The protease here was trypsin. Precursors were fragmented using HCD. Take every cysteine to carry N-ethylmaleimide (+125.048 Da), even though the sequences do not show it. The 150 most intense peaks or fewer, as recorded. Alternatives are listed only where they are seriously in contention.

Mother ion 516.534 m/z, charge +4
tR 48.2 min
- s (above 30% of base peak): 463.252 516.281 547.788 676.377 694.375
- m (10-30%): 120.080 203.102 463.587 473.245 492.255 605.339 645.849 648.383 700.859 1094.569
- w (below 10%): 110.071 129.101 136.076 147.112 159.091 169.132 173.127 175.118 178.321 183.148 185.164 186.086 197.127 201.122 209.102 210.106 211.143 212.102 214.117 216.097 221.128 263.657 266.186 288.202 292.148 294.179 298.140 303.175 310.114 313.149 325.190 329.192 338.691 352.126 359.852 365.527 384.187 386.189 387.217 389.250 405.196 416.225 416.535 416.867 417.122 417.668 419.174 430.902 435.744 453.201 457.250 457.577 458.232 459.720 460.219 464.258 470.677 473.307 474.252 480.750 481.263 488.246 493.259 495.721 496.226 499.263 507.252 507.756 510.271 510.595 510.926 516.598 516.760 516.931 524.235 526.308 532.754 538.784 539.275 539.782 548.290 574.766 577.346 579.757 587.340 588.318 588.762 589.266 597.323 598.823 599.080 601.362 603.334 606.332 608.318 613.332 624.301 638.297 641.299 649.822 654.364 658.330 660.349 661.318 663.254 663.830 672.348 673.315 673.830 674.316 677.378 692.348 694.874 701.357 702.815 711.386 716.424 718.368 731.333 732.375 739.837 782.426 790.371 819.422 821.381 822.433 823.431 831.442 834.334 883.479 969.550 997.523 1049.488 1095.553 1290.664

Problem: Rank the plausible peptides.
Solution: RSTFLAPPVPNTAGQHTLR
Certainty: confident, 99%

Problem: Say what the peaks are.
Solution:
| m/z | ion |
|---|---|
| 110.071 | immonium H |
| 120.080 | immonium F |
| 169.132 | internal PV-CO |
| 175.118 | y1 |
| 186.086 | internal GQ |
| 197.127 | internal PV |
| 212.102 | internal PN |
| 216.097 | internal NT |
| 263.657 | y4++ |
| 288.202 | y2 |
| 294.179 | internal PPV |
| 303.175 | b5++ |
| 313.149 | internal PNT |
| 338.691 | b6++ |
| 365.527 | y10+++ |
| 384.187 | internal PNTA |
| 387.217 | b7++ |
| 389.250 | y3 |
| 430.902 | y12+++ |
| 435.744 | b8++ |
| 463.252 | y13+++ |
| 463.587 | y13+++ 13C |
| 464.258 | a4 |
| 492.255 | b4 |
| 493.259 | b4 13C |
| 499.263 | y9++ |
| 526.308 | y4 |
| 538.784 | y10-H2O++ |
| 539.275 | y10-NH3++ |
| 539.782 | y10-NH3++ 13C |
| 547.788 | y10++ |
| 548.290 | y10++ 13C |
| 577.346 | a5 |
| 588.318 | b5-NH3 |
| 597.323 | y11++ |
| 605.339 | b5 |
| 645.849 | y12++ |
| 648.383 | a6 |
| 654.364 | y5 |
| 676.377 | b6 |
| 677.378 | b6 13C |
| 694.375 | y13++ |
| 694.874 | y13++ 13C |
| 711.386 | y6 |
| 782.426 | y7 |
| 883.479 | y8 |
| 969.550 | b9 |
| 997.523 | y9 |
| 1094.569 | y10 |

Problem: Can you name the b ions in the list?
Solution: b4, b5, b6, b7, b8 and b9.

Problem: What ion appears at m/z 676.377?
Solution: m/z 676.377 is labelled b6, which refers to the first 6 residues (RSTFLA), charge 1+.

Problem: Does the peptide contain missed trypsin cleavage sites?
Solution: The peptide has 1, after R1.

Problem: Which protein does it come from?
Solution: BY PROTMAP: gi|342320351|gb|EGU12292.1| putative Tubulin binding protein [Rhodotorula glutinis ATCC 204091] (FGENESH: predicted gene_18.55, A0A0K3CRB4, Rhodotorula toruloides), residues 1621 to 1639 (not unique: other genes encoding it, 1).